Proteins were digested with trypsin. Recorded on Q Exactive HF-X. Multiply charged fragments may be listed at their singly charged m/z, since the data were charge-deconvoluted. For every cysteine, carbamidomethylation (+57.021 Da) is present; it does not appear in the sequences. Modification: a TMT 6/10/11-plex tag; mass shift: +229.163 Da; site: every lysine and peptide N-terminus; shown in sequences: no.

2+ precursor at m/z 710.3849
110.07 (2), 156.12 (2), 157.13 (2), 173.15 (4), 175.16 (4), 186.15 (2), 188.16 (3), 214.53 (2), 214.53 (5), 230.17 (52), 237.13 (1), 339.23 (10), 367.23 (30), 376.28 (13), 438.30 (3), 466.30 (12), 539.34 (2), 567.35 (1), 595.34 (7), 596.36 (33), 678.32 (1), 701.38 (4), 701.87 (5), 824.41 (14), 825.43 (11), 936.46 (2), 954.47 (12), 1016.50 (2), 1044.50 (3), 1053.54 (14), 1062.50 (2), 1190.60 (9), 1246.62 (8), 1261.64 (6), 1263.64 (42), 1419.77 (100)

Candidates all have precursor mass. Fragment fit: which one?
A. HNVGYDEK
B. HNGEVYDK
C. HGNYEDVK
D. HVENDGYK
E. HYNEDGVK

Answer: D
b and y ions matched to peaks: 4 for A, 4 for B, 4 for C, 11 for D and 4 for E.

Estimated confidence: high, 99%
Ion assignments:
  110.07 H immonium
  230.17 cleaved tag
  339.23 a1
  367.23 b1
  376.28 y1
  438.30 a2
  466.30 b2
  539.34 y2
  567.35 a3
  595.34 b3
  596.36 y3
  701.38 precursor-H2O++
  701.87 precursor-NH3++
  824.41 b5
  825.43 y5
  936.46 y6-H2O
  954.47 y6
  1016.50 a7
  1044.50 b7
  1053.54 y7
  1419.77 precursor